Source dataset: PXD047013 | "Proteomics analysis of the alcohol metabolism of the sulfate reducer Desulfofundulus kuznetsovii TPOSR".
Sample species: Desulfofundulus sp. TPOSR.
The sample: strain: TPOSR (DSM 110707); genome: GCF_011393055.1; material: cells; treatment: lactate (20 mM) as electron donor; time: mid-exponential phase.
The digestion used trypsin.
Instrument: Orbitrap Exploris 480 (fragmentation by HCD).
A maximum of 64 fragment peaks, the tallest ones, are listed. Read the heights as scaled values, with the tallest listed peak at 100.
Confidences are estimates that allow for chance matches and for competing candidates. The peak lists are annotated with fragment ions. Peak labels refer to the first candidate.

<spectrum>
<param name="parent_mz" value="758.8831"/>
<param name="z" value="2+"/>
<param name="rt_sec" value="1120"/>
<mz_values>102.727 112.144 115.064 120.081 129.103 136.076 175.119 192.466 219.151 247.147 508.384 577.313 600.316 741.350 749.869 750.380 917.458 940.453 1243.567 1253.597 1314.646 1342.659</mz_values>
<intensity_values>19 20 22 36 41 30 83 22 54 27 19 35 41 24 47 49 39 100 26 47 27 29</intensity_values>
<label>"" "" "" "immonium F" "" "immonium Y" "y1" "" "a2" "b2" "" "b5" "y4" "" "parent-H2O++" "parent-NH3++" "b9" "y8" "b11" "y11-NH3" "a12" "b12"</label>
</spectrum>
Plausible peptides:
1. FVSSRPGGEYYVR: 90%
Mods: none
Formula: C69H101N19O20
Monoisotopic mass: 1515.7470 Da
Mass error: +3.0 ppm
Bond coverage: 5 of 12
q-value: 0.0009
Measured neutral mass: 1515.752 Da
Residues whose order the peaks leave open: F1-V2, S3-R5, P6-E9